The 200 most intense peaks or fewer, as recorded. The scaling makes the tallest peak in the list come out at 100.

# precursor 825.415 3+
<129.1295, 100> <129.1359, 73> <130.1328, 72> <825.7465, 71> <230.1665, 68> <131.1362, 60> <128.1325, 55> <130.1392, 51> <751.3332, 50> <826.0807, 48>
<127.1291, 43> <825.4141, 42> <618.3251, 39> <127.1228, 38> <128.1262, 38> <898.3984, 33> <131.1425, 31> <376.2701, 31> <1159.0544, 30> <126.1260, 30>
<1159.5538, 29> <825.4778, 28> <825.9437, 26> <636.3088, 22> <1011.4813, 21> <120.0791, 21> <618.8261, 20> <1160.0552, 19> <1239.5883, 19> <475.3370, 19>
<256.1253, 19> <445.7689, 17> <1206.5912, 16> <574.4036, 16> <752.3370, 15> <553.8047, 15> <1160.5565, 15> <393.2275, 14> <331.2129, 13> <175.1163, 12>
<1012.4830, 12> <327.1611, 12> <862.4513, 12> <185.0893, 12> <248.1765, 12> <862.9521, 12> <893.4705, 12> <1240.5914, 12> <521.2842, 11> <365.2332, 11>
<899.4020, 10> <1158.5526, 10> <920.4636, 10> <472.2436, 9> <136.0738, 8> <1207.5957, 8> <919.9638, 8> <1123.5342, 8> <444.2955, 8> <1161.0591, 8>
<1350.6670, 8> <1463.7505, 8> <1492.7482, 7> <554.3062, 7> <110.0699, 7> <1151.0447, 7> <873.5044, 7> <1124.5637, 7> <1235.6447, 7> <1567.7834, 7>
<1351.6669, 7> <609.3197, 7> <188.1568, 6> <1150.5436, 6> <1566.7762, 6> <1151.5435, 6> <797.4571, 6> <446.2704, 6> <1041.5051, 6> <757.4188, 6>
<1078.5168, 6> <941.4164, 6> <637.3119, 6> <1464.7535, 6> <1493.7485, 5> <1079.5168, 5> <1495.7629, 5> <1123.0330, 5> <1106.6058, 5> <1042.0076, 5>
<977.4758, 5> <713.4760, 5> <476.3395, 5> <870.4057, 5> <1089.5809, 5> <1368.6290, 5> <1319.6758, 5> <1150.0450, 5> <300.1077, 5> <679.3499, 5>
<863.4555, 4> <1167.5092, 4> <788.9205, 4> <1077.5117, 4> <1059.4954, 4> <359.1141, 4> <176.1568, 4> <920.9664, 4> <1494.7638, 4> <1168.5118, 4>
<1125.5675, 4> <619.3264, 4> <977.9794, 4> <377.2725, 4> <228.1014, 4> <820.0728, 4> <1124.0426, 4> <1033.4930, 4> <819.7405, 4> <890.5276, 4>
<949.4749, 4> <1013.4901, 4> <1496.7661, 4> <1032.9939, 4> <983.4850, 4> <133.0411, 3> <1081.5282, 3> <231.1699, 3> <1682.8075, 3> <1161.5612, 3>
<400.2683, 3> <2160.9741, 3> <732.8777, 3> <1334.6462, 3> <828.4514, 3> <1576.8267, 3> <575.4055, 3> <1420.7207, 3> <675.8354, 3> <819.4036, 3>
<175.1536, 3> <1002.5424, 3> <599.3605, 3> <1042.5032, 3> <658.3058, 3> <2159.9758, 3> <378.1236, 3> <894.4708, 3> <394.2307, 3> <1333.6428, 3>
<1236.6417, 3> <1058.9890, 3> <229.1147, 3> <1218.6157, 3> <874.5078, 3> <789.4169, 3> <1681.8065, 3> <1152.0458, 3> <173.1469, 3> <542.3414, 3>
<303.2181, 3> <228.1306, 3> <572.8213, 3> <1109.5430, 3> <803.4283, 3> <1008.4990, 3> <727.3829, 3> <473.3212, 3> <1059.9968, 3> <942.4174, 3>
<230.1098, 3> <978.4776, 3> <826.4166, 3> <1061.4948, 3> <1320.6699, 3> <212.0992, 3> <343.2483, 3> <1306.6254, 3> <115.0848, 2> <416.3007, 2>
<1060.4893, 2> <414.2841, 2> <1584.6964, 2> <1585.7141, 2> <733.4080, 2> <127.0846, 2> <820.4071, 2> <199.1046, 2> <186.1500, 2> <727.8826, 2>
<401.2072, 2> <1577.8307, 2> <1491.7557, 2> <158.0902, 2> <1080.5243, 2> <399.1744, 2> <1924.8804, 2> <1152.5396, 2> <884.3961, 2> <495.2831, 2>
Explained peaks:
129.1295: tag reporter
129.1359: tag reporter
130.1328: tag reporter
825.7465: precursor+++ 13C
230.1665: intact tag
131.1362: tag reporter
128.1325: tag reporter
130.1392: tag reporter
751.3332: b4
826.0807: precursor+++ 13C2
127.1291: tag reporter
825.4141: precursor+++
618.3251: y8++
127.1228: tag reporter
128.1262: tag reporter
898.3984: b5
131.1425: tag reporter
376.2701: y1
126.1260: tag reporter
636.3088: b3
1011.4813: b6
120.0791: immonium F
618.8261: y8++ 13C
1239.5883: b8
475.3370: y2
445.7689: y5++
574.4036: y3
752.3370: b4 13C
553.8047: y7++
393.2275: b1
1012.4830: b6 13C
862.4513: y12++
862.9521: y12++ 13C
1240.5914: b8 13C
521.2842: b2
365.2332: a1
899.4020: b5 13C
920.4636: y13++ 13C
136.0738: immonium Y
919.9638: y13++
1350.6670: y9
1463.7505: y10
554.3062: y7++ 13C
873.5044: y5-NH3
1124.5637: b7
1235.6447: y8
1351.6669: y9 13C
609.3197: y8-H2O++
446.2704: y5++ 13C
1041.5051: y15++
637.3119: b3 13C
1464.7535: y10 13C
1106.6058: y7
1042.0076: y15++ 13C
977.4758: y14++
713.4760: y4-NH3
476.3395: y2 13C
870.4057: a5
1089.5809: y7-NH3
1368.6290: b9
863.4555: y12++ 13C2
788.9205: y11++
359.1141: int(QDD)
920.9664: y13++ 13C2
1125.5675: b7 13C
619.3264: y8++ 13C2
977.9794: y14++ 13C
377.2725: y1 13C
820.0728: precursor-H2O+++ 13C2
1033.4930: y15-NH3++ 13C
819.7405: precursor-H2O+++ 13C
890.5276: y5
1013.4901: b6 13C2
1032.9939: y15-NH3++
983.4850: a6
133.0411: immonium C(cam)
231.1699: intact tag 13C
1334.6462: y9-NH3 13C
1576.8267: y11
575.4055: y3 13C
675.8354: y9++
819.4036: precursor-H2O+++
1002.5424: y6-NH3
1042.5032: y15++ 13C2
378.1236: int(DDF)
394.2307: b1 13C
1333.6428: y9-NH3
1236.6417: y8 13C
229.1147: int(LD)
1218.6157: y8-NH3
874.5078: y5-NH3 13C
789.4169: y11++ 13C
978.4776: y14++ 13C2
826.4166: precursor+++ 13C3
1584.6964: b11
820.4071: precursor-H2O+++ 13C3
1577.8307: y11 13C
Rank 1: (tmt)-YQDDFLLDESEC(cam)RVVK(tmt)
Confidence in the match: 99%
Modified residues: a TMT 6/10/11-plex tag on the N-terminus, carbamidomethylation on C12 and a TMT 6/10/11-plex tag on K16; Matched intensity: 72%; Backbone bonds with an ion: 13 of 15; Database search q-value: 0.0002; Protein: Serine/threonine-protein kinase DCLK1 (Dclk1, Q9JLM8); Location: 265-280; Protein's organism: Mus musculus

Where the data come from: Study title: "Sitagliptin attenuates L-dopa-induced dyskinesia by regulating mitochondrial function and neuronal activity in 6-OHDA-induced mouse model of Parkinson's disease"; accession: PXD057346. Origin (species): Mus musculus. Recorded for this sample: run type: fraction series; material: striatum; mixed conditions: vehicle + L-dopa and sitagliptin + L-dopa; fraction: fraction 07. Proteolysis: trypsin. The spectra come from Orbitrap Exploris 240, and fragmentation was by HCD.